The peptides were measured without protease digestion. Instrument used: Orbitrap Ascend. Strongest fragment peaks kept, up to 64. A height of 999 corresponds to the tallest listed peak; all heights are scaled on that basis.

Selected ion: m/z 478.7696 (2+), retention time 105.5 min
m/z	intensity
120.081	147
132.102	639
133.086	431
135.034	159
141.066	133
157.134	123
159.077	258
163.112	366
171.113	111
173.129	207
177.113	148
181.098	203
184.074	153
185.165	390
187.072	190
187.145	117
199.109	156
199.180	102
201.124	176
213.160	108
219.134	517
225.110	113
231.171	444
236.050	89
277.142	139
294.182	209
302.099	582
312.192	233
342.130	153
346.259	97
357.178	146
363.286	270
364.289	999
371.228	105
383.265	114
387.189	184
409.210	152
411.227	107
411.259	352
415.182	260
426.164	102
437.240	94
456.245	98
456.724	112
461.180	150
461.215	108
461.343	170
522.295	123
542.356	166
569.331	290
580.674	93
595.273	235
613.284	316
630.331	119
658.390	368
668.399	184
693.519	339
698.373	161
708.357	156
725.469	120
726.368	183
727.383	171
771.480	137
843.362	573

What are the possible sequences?
GEDLPTIVI
ID confidence: 0.99
Close rivals: n/a

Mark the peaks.
132.102 → y1
159.077 → a2
187.072 → b2
213.160 → y2-H2O
231.171 → y2
294.182 → LPT-H2O internal
302.099 → b3
312.192 → LPT internal
387.189 → a4
411.259 → PTIV internal
415.182 → b4
542.356 → y5
595.273 → b6-H2O
613.284 → b6
698.373 → a7
708.357 → b7-H2O
726.368 → b7

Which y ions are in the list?
y1, y2 and y5.